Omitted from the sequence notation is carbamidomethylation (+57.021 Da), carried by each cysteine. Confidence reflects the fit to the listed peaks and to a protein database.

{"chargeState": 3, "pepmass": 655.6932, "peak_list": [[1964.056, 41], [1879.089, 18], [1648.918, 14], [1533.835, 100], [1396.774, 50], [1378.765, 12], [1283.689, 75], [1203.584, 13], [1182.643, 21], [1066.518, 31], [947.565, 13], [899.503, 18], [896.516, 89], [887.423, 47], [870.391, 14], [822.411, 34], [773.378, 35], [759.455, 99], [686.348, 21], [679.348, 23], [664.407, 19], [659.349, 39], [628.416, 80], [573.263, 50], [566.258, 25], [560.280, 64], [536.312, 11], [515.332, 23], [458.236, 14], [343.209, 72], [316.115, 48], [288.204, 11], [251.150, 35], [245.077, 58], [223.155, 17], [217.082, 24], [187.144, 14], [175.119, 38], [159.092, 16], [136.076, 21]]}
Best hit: KIPPEVLTSLNSIDDPAR - highly likely
Elemental formula: C86H145N23O29 | Precursor error: -0.0 ppm | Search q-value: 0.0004 | Neutral mass: 1964.058 Da | Stretches of unproven order: K1-V6, L7-L10, P16-A17
Peak annotations: y1 (175.12) | y3 (343.21) | y4 (458.24) | internal PPEVL (536.31) | y5 (573.26) | b6 (664.41) | y6 (686.35) | y7 (773.38) | y8-NH3 (870.39) | y8 (887.42) | b9-H2O (947.57)

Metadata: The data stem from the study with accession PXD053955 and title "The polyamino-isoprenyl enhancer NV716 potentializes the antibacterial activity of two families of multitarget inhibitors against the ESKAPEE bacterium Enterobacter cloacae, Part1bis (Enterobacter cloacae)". The sample originates from Enterobacter cloacae. The study tests whether the membrane-permeabilizing enhancer NV716 lets oxadiazolone (OX) and cyclipostin/cyclophostin (CyC) inhibitors act on Enterobacter cloacae. It identifies their protein targets by click-chemistry activity-based protein profiling. Cultures were treated with alkyne probes iBPyneOX or CyC32yne plus NV716, or DMSO plus NV716 as the control. Biotin-clicked proteins were enriched on streptavidin and compared by label-free quantification. Experimental condition: strain: ATCC 23355; material: cell lysate; extract: streptavidin enrichment of click-labelled proteins. Proteolysis: trypsin. Acquisition was done on Q Exactive Plus. Multiply charged fragments may be listed at their singly charged m/z, since the data were charge-deconvoluted.